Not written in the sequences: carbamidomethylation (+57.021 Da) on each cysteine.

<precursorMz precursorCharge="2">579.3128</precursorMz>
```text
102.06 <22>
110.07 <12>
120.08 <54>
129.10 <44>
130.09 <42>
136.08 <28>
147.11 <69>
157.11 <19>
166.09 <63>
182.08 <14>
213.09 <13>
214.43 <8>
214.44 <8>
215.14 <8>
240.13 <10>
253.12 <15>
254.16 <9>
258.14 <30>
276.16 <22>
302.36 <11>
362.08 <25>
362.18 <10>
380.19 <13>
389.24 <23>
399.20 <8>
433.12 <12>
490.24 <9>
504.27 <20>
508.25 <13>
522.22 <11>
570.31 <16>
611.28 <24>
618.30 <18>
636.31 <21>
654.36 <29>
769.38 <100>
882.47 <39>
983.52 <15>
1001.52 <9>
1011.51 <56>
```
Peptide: RPVSVDDLEK (confidence 0.99)
Calculated monoisotopic mass: 1156.6088 Da
Error: +1.9 ppm
Bond coverage: 6 of 9
From protein: Transcriptional repressor NrdR (nrdR, Q5ZXK5)
Protein positions: 77-86
Observed mass: 1156.611 Da
Annotation:
```text
102.06 <22> "Imm-E"
110.07 <12> "?"
120.08 <54> "?"
129.10 <44> "y(1)-H2O"
130.09 <42> "y(1)-NH3"
136.08 <28> "?"
147.11 <69> "y(1)"
157.11 <19> "?"
166.09 <63> "?"
182.08 <14> "?"
213.09 <13> "?"
214.43 <8> "?"
214.44 <8> "?"
215.14 <8> "?"
240.13 <10> "?"
253.12 <15> "?"
254.16 <9> "b(2)"
258.14 <30> "y(2)-H2O"
276.16 <22> "y(2)"
302.36 <11> "?"
362.08 <25> "?"
362.18 <10> "?"
380.19 <13> "?"
389.24 <23> "y(3)"
399.20 <8> "?"
433.12 <12> "?"
490.24 <9> "?"
504.27 <20> "y(4)"
508.25 <13> "?"
522.22 <11> "?"
570.31 <16> "p-H2O^2"
611.28 <24> "?"
618.30 <18> "?"
636.31 <21> "?"
654.36 <29> "b(6)"
769.38 <100> "b(7)"
882.47 <39> "b(8)"
983.52 <15> "a(9)"
1001.52 <9> "y(9)"
1011.51 <56> "b(9)"
```

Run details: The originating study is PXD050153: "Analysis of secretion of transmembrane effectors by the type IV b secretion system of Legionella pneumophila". The sample was obtained from Legionella pneumophila. Cleaved with trypsin. Spectra were recorded on Q Exactive using HCD fragmentation.